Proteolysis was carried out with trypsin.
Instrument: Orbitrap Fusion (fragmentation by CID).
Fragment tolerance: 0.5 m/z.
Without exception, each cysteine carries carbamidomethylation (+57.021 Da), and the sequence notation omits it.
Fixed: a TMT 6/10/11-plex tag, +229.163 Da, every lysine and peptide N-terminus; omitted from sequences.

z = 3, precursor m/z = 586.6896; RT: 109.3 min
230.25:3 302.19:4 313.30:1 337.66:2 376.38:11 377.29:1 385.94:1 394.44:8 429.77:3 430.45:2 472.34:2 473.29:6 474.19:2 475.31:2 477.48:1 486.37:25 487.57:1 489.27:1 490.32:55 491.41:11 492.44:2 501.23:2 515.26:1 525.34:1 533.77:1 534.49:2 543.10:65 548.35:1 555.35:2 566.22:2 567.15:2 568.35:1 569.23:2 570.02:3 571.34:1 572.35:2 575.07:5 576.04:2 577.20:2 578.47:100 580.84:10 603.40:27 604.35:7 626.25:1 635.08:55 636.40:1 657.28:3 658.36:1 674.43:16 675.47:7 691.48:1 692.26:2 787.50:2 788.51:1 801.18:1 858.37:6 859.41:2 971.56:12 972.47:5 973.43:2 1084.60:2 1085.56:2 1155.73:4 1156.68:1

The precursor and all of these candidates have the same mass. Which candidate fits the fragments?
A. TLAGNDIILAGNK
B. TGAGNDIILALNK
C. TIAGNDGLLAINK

It is C, TIAGNDGLLAINK.

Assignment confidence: 99%
Peak assignments: 578.47 [b10^2], 543.10 [b9^2], 490.32 [y2], 635.08 [b11^2], 603.40 [y3], 486.37 [b8^2], 674.43 [y4], 971.56 [b8], 491.41 [y2+i], 376.38 [y1], 580.84 [precursor-H2O^3], 394.44 [y5^2], 675.47 [y4+i], 604.35 [y3+i], 473.29 [y2-NH3], 858.37 [b7], 972.47 [b8+i], 1155.73 [b10], 302.19 [y3^2], 429.77 [b7^2], 472.34 [y2-H2O], 1084.60 [b9], 572.35 [b4], 787.50 [y5], 337.66 [y4^2], 859.41 [b7+i], 474.19 [y2-NH3+i], 1085.56 [b9+i], 1156.68 [b10+i], 788.51 [y5+i], 377.29 [y1+i]